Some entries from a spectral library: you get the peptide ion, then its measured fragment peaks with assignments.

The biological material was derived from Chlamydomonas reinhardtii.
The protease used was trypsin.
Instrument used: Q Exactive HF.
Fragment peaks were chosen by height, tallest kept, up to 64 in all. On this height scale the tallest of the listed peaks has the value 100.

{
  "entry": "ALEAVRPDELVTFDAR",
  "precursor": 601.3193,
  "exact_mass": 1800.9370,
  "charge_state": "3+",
  "mzs": [120.0810,129.1023,143.1178,147.1130,157.1337,171.1129,175.1191,178.0535,185.1286,210.0253,229.1284,237.1600,239.1503,243.1338,246.1563,254.1139,275.1714,282.1816,301.1871,314.1719,319.1979,344.1559,353.2191,361.1817,388.2581,393.2245,432.2588,456.2563,476.2638,503.2013,508.2524,539.2953,571.3218,582.3563,584.8539,589.3420,592.2764,609.2994,618.8874,620.8713,638.3869,646.3689,650.3220,668.3408,708.3674,717.3994,744.8938,752.3866,766.4532,779.3732,797.3757,800.4078,809.4154,837.4087,852.4563,863.5125,910.4542,938.4613,950.4931,981.5038,1094.5846,1162.5743,1243.6288,1372.6808],
  "intensities": [1.2,1.3,1.2,1.3,11.0,1.6,3.4,1.5,4.7,4.9,1.5,3.5,1.1,1.4,28.8,2.2,1.2,1.8,10.0,1.4,2.9,1.8,2.6,2.5,1.3,2.6,18.7,4.4,6.6,1.3,10.2,3.5,3.7,6.2,2.0,5.2,2.3,28.9,1.8,4.1,2.5,1.6,3.1,14.2,18.2,8.6,36.8,5.6,6.5,4.6,8.7,17.7,100.0,5.4,12.2,31.1,11.8,6.4,17.3,46.1,22.4,43.9,31.1,91.5],
  "annotation": ["imm F","","int AV-CO","","a2","int AV","y1","","b2","","y2-NH3","","","int LE","y2","","","","","b3","","y3-NH3","","y3","","","","int EAVR","","","y4","","","","","","y5-NH3","y5","","","","","","","y6","","y13(2+)","","","","","y14-H2O(2+)","y14(2+)","","b8","","","","y8","b9","b10","y10","",""]
}
How sure: 0.99

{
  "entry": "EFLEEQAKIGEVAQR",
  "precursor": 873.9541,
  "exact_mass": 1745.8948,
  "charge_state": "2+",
  "mzs": [129.1023,175.1178,178.0539,210.0253,241.0833,243.1336,249.1228,258.1080,273.7730,277.1175,299.0633,369.1394,372.1841,377.2756,390.1997,473.2823,501.2341,611.8745,659.3473,735.8938,772.4297,784.7418,801.7769,802.7471,819.7823,821.7623,838.7692,854.7958,864.9169,900.5216,971.5675,1099.6154,1228.6449,1357.6958],
  "intensities": [1.8,1.4,1.3,3.7,1.5,3.9,4.9,1.8,1.4,9.7,1.5,2.0,7.3,1.9,3.1,6.5,3.8,4.0,68.6,7.2,73.5,21.7,33.3,85.1,34.7,11.3,9.5,9.3,10.6,65.5,100.0,53.6,51.7,26.8],
  "annotation": ["","y1","","","","int LE","a2","int EQ","","b2","","","b3-H2O","","b3","y4","b4-H2O","","y6","y13(2+)","y7","","","","","","","","","y8","y9","y10","y11","y12"]
}
How sure: 0.99

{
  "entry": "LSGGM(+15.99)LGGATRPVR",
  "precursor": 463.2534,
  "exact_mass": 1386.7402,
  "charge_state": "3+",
  "mzs": [110.0717,129.1025,136.0757,167.0555,173.1286,175.1191,178.0520,201.1244,202.0820,210.0253,251.1501,262.0858,341.0181,356.2105,359.0283,361.0251,371.2406,375.2153,380.1908,383.2016,407.2388,417.2564,429.0882,431.0859,433.2236,473.2165,505.2993,527.2709,533.8102,537.2986,539.2831,562.3207,565.8090,570.7988,584.8149,594.3221,596.8296,605.8364,610.8361,620.3206,630.3266,637.8358,739.4126,753.4239,796.4439,813.4626,909.5286],
  "intensities": [4.9,1.7,1.3,2.2,3.2,3.2,2.8,1.4,1.2,7.1,1.4,1.2,2.1,1.1,45.2,5.6,3.8,1.9,2.1,1.4,11.8,1.4,12.1,1.8,1.4,1.3,5.1,4.2,10.8,1.0,4.8,65.5,1.6,4.9,2.4,12.5,10.4,100.0,4.3,2.7,1.3,20.1,6.9,2.6,24.7,6.5,6.2],
  "annotation": ["","","","","a2","y1","","b2","int SGG","","","int GGM(+15.99)","","","","","y3","","","","y8(2+)","","","","","","y10-CH4SO(2+)","","y11-CH4SO(2+)","y10(2+)","","y12-CH4SO(2+)","y11(2+)","","","y12(2+)","","y13-CH4SO(2+)","","","","y13(2+)","","","y8-NH3","y8","y9-NH3"]
}
How sure: 0.99